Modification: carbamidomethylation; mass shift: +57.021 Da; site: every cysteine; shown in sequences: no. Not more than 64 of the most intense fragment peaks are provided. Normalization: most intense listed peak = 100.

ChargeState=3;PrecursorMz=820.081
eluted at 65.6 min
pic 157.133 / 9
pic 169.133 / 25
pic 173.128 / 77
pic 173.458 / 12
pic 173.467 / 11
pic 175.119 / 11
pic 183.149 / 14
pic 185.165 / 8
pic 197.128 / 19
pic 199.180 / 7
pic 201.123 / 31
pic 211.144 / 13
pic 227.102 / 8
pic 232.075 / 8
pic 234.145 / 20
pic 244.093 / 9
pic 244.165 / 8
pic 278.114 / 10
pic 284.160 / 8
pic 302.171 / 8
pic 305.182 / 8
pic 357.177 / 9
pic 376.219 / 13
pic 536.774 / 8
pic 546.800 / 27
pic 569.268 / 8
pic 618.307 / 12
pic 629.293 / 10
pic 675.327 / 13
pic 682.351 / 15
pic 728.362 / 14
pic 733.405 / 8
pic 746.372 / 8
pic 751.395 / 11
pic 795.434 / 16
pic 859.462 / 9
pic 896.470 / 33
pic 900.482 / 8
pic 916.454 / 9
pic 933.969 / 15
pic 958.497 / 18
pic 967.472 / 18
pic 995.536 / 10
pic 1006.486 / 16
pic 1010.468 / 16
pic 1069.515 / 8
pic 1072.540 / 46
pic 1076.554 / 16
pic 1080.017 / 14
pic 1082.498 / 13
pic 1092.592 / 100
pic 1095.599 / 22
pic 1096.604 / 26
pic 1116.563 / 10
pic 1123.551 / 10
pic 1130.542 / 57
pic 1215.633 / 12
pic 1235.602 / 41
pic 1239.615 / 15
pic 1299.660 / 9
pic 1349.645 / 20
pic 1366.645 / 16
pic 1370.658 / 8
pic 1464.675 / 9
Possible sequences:
* TTAASHILYNYMPVYDATVISK	0.99
Mods: none
Formula: C112H172N26O34S
Theoretical neutral mass: 2457.2250 Da
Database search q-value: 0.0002
Observed mass: 2457.221 Da
Ion assignments:
234.145 → y_2
536.774 → b_10^2+
546.800 → y_10^2+
569.268 → b_6
618.307 → b_11^2+
682.351 → b_7
733.405 → y_7
795.434 → b_8
896.470 → y_8
958.497 → b_9
995.536 → y_9
1072.540 → b_10
1092.592 → y_10
1235.602 → b_11
1366.645 → b_12
Probable co-eluting peptide: ACSDNGYEVDPEISEFFSTHR, 3+, precursor 820.69. Ions: y_1 175.119, b_2 232.075, y_8 1010.468, y_9 1123.551, y_11 1349.645, y_12 1464.675

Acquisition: Enzyme: trypsin. MS/MS on Orbitrap Fusion, fragmentation by HCD.